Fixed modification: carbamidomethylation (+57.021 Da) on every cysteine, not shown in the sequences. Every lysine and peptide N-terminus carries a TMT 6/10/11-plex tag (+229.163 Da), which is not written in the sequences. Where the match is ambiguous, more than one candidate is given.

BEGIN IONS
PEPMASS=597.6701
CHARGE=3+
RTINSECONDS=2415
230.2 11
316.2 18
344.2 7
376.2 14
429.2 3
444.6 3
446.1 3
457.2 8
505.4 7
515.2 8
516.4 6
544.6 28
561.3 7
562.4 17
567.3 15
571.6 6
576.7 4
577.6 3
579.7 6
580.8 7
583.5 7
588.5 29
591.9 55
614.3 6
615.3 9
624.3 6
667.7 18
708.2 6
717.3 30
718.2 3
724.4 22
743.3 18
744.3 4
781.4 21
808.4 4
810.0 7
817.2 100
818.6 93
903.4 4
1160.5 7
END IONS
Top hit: NLSAQCQEVRK (prob. 0.99)
Mods: only the fixed ones | Chemical formula: C69[13C]8H133N21[15N]2O23S | Precursor error: +0.6 ppm | Backbone bonds with an ion: 8 of 10 | Protein match: Rho guanine nucleotide exchange factor 7 (Arhgef7, Q9ES28) | Residues: 422-432 | Organism: Mus musculus
Labelled peaks:
376.2: y1
444.6: y5++
588.5: y7++
624.3: y8++
667.7: y9++
724.4: y10++
344.2: b1
457.2: b2
615.3: b4
743.3: b5
903.4: b6
1160.5: b8
580.8: b8++
708.2: b10++
515.2: y2-NH3
614.3: y3-NH3
579.7: y7-H2O++
429.2: a2
316.2: a1 or y3++
591.9: p-H2O+++
744.3: b5 13C

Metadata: The biological source of the sample is Mus musculus. The protease here was trypsin. Fragmentation: CID. Expect fragment mass errors of up to 0.5 m/z.